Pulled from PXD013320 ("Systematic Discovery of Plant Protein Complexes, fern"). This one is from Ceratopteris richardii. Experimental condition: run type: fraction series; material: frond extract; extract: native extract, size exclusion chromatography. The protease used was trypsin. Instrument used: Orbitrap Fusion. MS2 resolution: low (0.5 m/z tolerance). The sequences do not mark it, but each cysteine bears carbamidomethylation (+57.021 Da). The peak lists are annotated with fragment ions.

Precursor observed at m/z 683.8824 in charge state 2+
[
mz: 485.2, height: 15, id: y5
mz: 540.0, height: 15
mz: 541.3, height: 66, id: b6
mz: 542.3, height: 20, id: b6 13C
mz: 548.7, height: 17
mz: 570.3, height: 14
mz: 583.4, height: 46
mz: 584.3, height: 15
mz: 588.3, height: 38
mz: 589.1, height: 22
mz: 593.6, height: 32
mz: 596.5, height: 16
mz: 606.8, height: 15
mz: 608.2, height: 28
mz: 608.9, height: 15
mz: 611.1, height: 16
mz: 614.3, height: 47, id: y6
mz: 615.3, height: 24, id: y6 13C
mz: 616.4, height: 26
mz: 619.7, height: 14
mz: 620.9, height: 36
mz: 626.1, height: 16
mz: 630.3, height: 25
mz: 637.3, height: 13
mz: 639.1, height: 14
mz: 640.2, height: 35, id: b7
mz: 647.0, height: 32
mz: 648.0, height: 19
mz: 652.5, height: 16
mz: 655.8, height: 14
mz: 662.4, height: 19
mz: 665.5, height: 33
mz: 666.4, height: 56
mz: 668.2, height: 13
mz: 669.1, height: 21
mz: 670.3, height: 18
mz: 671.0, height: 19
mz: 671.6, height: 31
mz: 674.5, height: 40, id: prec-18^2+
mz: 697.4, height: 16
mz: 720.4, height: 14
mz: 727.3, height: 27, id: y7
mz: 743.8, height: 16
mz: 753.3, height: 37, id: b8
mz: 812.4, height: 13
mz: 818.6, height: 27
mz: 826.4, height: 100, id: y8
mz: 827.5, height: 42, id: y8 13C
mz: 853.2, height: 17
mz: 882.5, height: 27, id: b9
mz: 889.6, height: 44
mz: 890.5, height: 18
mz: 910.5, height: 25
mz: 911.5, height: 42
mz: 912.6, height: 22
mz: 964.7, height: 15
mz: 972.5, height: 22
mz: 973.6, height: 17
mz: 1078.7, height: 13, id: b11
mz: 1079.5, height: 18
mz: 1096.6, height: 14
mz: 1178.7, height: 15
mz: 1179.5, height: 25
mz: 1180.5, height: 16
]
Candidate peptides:
- GEIAAVVLEPVVGN, probability 0.65